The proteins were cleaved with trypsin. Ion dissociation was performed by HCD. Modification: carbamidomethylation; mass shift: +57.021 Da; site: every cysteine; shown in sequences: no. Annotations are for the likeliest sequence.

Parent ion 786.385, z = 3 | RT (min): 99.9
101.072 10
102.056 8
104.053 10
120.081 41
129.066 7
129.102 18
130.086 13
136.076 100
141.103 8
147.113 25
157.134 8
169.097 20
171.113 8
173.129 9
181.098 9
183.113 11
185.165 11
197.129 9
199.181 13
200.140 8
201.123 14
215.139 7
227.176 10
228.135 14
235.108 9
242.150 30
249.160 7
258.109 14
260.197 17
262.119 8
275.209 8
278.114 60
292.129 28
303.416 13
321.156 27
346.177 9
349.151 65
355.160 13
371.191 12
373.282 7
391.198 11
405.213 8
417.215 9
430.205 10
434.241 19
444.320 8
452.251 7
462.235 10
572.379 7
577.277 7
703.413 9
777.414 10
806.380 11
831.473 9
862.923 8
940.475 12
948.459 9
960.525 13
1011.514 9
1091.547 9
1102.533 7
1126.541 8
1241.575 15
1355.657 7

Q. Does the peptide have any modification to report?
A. No modification to report.

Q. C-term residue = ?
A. Lysine [K].

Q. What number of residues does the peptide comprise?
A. The peptide is 21 residues long.

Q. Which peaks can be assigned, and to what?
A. 136.076 = imm. Y; 349.151 = b4; 278.114 = b3; 120.081 = imm. F; 292.129 = internal-GYA; 321.156 = a4; 147.113 = y1; 169.097 = internal-PA; 434.241 = a5; 129.102 = y1-H2O; 260.197 = y2; 258.109 = internal-EQ; 130.086 = y1-NH3; 199.181 = internal-II-CO; 960.525 = y8; 462.235 = b5; 101.072 = imm. Q; 104.053 = imm. M; 227.176 = internal-II; 948.459 = y16^2; 235.108 = internal-YA; 703.413 = y6; 831.473 = y7; 1091.547 = y9; 444.320 = y4; 102.056 = imm. E; 405.213 = internal-GYAI; 141.103 = internal-PA-CO; 262.119 = internal-FN; 577.277 = internal-PAFNF; 373.282 = y3; 572.379 = y5

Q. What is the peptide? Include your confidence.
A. GGYAIPAFNFNNMEQMQAIIK (firm, 99%)

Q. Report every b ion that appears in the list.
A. b3, b4 and b5.